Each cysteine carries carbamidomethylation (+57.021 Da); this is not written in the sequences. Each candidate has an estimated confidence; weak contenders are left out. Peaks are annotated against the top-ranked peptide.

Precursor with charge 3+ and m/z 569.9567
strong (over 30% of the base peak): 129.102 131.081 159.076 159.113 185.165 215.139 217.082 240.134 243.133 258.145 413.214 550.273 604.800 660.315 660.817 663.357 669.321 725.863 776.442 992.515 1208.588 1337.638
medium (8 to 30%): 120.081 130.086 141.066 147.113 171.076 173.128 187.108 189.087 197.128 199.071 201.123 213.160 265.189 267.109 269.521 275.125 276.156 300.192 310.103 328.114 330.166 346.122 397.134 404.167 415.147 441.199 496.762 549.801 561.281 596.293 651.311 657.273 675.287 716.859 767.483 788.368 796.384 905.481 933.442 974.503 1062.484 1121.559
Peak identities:
| m/z | ion |
|---|---|
| 147.113 | y1+ |
| 276.156 | y2+ |
| 413.214 | y3+ |
| 550.273 | y4+ |
| 663.357 | y5+ |
| 776.442 | y6+ |
| 905.481 | y7+ |
| 992.515 | y8+ |
| 496.762 | y8++ |
| 1121.559 | y9+ |
| 561.281 | y9++ |
| 1208.588 | y10+ |
| 604.800 | y10++ |
| 1337.638 | y11+ |
| 669.321 | y11++ |
| 725.863 | y12++ |
| 159.076 | b2+ |
| 258.145 | b3+ |
| 716.859 | b13++ |
| 129.102 | y1-H2O+ |
| 130.086 | y1-NH3+ |
| 974.503 | y8-H2O+ |
| 660.315 | y11-H2O++ |
| 141.066 | b2-H2O+ |
| 240.134 | b3-H2O+ |
| 131.081 | a2+ |
| 159.113 | int(SV-CO) |
| 185.165 | int(VI-CO) |
| 187.108 | int(SV) |
| 189.087 | int(ES-CO) |
| 199.071 | int(ES-H2O) |
| 213.160 | int(VI) |
| 215.139 | int(IE-CO) |
| 217.082 | int(ES) |
| 243.133 | int(IE) |
| 267.109 | int(HE) |
| 275.125 | int(HH) |
| 300.192 | int(SVI) |
| 328.114 | int(ESE-H2O) |
| 330.166 | int(IES) |
| 346.122 | int(ESE) |
| 404.167 | int(HHE) |
| 660.817 | y11-H2O++ 13C |
Sequences that fit:
- ASVIESESEILHHEK - 0.99
Theoretical neutral mass: 1706.8475 Da
Error: +0.4 ppm
Intensity explained: 87%

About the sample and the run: Proteolytic enzyme: trypsin. Fragment spectra were generated by HCD and measured on Orbitrap Exploris 480.